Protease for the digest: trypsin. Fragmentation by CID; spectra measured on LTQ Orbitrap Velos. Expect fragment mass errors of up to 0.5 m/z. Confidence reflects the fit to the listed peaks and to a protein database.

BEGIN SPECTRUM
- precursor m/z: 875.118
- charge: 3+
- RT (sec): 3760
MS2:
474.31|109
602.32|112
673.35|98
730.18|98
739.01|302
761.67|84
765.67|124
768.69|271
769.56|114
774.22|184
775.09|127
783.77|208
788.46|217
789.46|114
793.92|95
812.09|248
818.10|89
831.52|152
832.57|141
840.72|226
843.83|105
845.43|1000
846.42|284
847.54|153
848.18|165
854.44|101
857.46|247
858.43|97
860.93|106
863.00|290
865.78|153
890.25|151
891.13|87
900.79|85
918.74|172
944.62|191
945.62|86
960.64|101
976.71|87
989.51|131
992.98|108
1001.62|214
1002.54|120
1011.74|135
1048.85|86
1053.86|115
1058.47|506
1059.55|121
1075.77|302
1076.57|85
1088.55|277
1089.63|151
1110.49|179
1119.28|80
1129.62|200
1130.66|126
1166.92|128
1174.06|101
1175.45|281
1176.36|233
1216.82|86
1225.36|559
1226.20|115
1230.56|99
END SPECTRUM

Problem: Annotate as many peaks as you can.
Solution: 474.31 = y4+; 602.32 = y5+; 673.35 = y6+; 739.01 = b13-H2O++; 768.69 = y16++; 788.46 = y7+; 789.46 = y7+ isotope; 812.09 = b15++; 818.10 = y17++; 840.72 = b16++; 845.43 = y8+; 846.42 = y8+ isotope; 890.25 = b17++; 918.74 = b18++; 944.62 = y9+; 945.62 = y9+ isotope; 989.51 = b8+ or y20++; 1001.62 = y10+; 1002.54 = y10+ isotope; 1011.74 = b20++; 1058.47 = y11+; 1059.55 = y11+ isotope; 1075.77 = b21++; 1088.55 = b9+; 1089.63 = b9+ isotope; 1119.28 = b22++; 1129.62 = y12+; 1130.66 = y12+ isotope; 1225.36 = b24++; 1230.56 = y13+

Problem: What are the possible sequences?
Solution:
- KIYQIDDLVGM(+15.99)TTAGGVGDAQSLVR 0.99

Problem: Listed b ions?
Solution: b9, b15, b16, b17, b18, b20, b21, b22 and b24.